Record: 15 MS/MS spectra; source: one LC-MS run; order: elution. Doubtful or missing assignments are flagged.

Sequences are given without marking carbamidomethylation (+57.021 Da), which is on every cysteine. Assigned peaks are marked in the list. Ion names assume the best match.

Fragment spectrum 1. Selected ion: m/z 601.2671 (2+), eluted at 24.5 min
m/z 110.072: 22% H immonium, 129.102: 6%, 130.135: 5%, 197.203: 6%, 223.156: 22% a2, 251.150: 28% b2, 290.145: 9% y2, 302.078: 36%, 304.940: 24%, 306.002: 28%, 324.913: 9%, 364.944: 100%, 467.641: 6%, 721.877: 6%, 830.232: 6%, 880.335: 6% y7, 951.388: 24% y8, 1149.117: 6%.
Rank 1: HLATVCDDDR
Est. probability: 75%
Not ruled out: anything else, probability 25%

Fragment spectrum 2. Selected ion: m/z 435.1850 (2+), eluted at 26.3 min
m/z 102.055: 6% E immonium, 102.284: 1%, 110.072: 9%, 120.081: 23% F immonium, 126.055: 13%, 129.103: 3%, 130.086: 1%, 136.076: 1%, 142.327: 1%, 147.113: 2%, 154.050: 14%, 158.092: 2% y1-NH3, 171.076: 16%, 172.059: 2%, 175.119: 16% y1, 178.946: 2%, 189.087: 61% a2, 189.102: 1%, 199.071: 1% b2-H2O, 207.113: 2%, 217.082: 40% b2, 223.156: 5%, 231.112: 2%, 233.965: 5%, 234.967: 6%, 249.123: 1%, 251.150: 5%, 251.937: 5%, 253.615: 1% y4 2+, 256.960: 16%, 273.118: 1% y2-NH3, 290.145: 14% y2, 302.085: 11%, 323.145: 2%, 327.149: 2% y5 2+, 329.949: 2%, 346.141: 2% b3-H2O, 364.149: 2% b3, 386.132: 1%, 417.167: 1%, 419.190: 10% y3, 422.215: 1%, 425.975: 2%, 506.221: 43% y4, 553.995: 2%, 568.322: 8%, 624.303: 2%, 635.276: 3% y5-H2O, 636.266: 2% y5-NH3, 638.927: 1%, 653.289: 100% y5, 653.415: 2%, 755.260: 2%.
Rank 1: SEFSEDR
Est. probability: 80%
Not ruled out: anything else, probability 20%

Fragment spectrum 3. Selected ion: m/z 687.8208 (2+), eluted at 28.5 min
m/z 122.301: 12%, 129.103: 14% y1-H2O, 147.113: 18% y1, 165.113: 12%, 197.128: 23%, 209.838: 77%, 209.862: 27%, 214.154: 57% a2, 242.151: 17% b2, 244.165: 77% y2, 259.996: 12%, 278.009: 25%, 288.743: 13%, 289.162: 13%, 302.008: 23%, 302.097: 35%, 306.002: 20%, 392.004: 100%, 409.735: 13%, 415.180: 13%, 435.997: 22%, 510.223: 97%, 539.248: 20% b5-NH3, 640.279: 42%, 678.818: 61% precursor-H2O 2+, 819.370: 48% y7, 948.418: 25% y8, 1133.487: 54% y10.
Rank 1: QLANESEEETPK
Est. probability: 90%

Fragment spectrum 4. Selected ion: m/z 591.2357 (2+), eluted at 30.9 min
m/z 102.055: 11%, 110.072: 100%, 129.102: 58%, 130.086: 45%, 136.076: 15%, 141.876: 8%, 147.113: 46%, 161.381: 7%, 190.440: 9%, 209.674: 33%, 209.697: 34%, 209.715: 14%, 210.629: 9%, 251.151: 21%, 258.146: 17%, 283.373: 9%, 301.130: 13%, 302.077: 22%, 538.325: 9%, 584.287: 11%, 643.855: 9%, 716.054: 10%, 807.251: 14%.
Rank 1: unknown

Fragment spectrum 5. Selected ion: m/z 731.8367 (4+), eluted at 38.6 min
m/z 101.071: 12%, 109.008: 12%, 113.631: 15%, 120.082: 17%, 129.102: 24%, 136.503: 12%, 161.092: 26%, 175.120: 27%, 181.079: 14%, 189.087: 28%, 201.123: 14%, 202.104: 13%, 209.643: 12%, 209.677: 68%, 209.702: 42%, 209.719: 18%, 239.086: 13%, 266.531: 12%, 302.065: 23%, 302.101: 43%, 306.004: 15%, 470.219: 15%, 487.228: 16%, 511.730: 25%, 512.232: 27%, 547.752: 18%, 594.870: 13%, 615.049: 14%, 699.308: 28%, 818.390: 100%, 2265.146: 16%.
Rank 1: unknown

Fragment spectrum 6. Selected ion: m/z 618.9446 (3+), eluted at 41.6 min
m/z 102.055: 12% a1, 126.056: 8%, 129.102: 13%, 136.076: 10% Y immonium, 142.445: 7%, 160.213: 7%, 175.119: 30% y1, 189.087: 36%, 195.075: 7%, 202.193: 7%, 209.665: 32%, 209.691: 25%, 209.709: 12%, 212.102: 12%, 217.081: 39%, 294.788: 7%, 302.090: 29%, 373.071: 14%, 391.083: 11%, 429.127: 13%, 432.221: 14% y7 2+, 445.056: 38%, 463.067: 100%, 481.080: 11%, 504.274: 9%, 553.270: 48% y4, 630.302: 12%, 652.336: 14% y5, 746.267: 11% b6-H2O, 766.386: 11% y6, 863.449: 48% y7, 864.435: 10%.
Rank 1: EM[+15.9949]DDKEVEPNVNTYR
Est. probability: 90%

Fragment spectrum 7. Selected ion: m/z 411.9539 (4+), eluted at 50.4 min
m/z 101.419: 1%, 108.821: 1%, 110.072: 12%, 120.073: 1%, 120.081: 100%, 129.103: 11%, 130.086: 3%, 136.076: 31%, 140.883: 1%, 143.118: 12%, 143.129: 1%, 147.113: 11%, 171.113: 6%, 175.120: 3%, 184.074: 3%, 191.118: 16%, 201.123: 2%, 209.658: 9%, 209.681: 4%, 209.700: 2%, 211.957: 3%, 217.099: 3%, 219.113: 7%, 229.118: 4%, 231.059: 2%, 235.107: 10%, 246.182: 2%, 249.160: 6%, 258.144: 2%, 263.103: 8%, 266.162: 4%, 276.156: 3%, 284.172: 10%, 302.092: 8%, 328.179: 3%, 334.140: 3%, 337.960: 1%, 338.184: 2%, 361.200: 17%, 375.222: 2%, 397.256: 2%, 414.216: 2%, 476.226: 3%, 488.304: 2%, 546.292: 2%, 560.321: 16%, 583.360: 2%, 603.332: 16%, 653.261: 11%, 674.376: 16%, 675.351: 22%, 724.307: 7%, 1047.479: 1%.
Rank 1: no confident match
Seems to contain ions of: FADLVEK, charge 2, m/z 411.22; its peaks: 147.113 is y1 | 219.113 is b2 | 276.156 is y2 | 334.140 is b3 | 375.222 is y3 | 488.304 is y4 | 546.292 is b5 | 603.332 is y5 | 674.376 is y6

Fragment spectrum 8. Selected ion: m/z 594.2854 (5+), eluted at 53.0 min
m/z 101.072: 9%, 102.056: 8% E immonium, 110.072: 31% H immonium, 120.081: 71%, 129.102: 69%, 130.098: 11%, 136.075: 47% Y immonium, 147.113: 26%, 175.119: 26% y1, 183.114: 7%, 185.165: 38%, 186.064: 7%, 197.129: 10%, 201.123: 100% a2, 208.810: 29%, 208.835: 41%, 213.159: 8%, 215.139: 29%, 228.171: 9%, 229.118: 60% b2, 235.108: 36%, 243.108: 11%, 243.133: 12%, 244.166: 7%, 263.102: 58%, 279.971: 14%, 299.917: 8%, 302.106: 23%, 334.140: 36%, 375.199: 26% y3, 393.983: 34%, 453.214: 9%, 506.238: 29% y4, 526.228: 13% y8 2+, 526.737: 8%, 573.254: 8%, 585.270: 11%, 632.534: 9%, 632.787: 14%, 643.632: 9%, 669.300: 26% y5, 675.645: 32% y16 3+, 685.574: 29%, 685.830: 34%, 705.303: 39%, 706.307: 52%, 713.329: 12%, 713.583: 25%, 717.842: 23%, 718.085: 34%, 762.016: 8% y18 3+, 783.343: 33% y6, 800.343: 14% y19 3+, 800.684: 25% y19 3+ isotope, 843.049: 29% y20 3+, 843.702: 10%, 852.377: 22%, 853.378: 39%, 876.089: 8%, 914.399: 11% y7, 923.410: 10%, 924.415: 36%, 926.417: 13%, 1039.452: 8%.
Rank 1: VEIVKDCVPPREEHVEHMNYMAER
Est. probability: 99%

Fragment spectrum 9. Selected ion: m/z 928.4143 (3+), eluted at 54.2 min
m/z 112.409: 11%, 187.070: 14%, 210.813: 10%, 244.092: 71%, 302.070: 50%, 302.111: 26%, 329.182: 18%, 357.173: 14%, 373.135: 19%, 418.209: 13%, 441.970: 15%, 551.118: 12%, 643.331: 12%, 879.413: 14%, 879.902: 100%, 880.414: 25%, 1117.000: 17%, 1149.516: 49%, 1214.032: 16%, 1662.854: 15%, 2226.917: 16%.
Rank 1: unidentified

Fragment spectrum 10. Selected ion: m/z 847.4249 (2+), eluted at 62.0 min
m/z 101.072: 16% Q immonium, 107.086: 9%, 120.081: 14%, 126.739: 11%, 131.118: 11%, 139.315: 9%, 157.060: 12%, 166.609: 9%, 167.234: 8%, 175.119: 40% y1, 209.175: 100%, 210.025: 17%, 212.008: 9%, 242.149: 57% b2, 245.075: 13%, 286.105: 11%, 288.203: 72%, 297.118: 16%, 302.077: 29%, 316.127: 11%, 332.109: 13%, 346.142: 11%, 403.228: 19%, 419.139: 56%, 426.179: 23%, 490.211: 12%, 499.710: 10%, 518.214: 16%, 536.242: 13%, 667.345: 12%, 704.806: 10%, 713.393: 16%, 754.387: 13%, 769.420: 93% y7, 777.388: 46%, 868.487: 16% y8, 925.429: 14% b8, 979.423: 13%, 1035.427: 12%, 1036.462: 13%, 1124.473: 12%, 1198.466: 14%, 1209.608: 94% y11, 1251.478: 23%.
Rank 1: LQENPEDVPTGELPR
Est. probability: 70%
Not ruled out: anything else, probability 30%

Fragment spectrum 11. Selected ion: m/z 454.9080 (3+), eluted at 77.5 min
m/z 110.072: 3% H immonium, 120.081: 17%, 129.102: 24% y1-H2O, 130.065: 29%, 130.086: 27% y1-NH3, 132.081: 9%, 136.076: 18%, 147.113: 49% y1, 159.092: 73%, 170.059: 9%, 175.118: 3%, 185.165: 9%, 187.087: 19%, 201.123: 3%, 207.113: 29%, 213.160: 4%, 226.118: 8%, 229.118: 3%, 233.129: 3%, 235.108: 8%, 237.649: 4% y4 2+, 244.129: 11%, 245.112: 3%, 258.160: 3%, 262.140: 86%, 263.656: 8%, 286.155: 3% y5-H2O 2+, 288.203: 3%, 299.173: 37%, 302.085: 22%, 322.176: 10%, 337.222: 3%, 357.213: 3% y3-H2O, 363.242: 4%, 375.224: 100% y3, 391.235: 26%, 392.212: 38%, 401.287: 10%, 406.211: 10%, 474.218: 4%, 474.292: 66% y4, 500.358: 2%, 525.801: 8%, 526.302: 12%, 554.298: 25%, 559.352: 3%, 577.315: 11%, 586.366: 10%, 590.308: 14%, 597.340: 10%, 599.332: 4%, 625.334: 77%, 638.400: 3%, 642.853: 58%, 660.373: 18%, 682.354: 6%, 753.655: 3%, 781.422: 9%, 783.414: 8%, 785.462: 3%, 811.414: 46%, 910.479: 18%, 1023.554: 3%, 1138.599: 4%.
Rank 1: KHKEGHGDVEVK
Est. probability: 45%
Not ruled out: anything else, probability 55%

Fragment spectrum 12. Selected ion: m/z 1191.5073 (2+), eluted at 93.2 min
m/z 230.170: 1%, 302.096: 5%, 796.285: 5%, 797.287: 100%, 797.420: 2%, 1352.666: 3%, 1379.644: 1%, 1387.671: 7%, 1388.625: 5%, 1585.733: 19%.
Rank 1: none found

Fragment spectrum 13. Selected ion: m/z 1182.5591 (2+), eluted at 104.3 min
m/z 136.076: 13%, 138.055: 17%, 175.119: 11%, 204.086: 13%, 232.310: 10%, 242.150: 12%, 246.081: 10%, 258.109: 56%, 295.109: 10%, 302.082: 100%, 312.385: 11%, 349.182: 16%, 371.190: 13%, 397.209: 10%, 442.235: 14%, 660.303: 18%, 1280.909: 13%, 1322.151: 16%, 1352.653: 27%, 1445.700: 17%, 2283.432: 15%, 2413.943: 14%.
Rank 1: none found

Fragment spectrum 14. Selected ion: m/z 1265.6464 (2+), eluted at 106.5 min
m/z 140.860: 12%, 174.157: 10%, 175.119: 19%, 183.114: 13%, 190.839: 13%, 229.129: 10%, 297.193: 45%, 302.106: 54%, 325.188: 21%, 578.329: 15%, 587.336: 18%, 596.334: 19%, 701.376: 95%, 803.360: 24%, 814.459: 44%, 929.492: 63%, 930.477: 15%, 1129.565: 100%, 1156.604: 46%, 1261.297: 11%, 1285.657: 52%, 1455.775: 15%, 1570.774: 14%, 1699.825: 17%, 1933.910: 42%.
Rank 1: unknown
Seems to contain ions of: VTAPGGISFEDGIENIDIGGPAMIR, charge 2, m/z 1265.14; its peaks: 175.119 is y1 | 587.336 is y5 | 701.376 is y7 | 814.459 is y8 | 929.492 is y9 | 1285.657 is y12 | 1699.825 is y16

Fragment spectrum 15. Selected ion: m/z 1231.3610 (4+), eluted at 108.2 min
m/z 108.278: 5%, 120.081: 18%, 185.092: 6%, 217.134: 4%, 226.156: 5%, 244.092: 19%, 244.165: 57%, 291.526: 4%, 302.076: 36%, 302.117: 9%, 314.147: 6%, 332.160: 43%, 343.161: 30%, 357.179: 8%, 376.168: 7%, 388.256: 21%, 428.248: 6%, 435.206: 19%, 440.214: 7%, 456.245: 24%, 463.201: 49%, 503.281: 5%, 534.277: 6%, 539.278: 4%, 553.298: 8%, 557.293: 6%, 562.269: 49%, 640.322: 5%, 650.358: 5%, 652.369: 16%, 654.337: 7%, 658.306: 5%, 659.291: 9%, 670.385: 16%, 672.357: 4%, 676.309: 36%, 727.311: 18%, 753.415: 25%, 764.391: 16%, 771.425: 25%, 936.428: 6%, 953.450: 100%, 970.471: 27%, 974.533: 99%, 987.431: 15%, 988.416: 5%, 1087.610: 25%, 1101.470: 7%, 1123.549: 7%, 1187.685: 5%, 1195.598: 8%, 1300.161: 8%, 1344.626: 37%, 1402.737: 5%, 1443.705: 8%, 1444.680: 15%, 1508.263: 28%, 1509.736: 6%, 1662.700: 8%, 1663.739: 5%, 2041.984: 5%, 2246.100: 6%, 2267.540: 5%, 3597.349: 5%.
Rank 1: unknown

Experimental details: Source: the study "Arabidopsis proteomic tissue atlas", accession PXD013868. organism=Arabidopsis thaliana. The sample: strain: Columbia-0; genotype: wild type. Protein digestion was performed with trypsin. The measurements used Q Exactive HF as the mass spectrometer and HCD for fragmentation.